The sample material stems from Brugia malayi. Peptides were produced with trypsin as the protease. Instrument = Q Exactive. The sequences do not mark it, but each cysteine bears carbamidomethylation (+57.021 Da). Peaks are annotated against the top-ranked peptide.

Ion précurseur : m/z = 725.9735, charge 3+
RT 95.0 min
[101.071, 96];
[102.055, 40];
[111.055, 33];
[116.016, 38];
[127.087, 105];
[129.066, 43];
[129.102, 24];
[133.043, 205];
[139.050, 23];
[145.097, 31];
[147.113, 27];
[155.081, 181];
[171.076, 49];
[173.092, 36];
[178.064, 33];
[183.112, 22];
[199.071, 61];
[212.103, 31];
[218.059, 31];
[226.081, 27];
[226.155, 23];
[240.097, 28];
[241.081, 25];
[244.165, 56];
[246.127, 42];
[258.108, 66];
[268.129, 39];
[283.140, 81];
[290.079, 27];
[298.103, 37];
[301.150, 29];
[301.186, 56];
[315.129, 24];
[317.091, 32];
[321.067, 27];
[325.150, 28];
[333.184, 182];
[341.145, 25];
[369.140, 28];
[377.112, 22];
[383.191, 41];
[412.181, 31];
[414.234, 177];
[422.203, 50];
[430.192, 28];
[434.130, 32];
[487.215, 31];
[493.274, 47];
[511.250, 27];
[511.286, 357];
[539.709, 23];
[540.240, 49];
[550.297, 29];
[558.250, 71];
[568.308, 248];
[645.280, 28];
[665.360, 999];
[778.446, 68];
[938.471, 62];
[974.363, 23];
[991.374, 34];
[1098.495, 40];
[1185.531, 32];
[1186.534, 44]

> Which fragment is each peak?
y1 +K (147.113); y2 +P (244.165); y3 +G (301.186); y4 +P[Oxidation] (414.234); y5 +P (511.286); y6 +G (568.308); y7 +P (665.360); y7 2+ (333.184); y8 +L (778.446); y9 +C (938.471); y10 +C (1098.495); y11 +S (1185.531); b2 +AT (173.092); b3 +Q (301.150); b4 +E (430.192); b5 +G (487.215); b6 +A (558.250); b7 +S (645.280); b10 +GCE (991.374); y1-H2O (129.102); y2-H2O (226.155); b2-H2O (155.081); b3-H2O (283.140); b4-H2O (412.181); b6-H2O (540.240); a2 (145.097); int. GA (129.066); int. P[Oxidation]G (171.076); int. GC (218.059); int. QE-H2O (240.097); int. QE (258.108); int. GPP[Oxidation] (268.129); int. CE (290.079); int. QEG (315.129); int. CC (321.067); int. GPP[Oxidation]G (325.150); int. CES (377.112); int. PGPP[Oxidation]G (422.203); int. SGCE (434.130); imm Q (101.071); imm E (102.055); imm C(cam) (133.043); y11 iso1 (1186.534)

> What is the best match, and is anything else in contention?
ATQEGASGCESCCLPGPP[Oxidation]GPK
Confidence: 90%
Other possibilities: none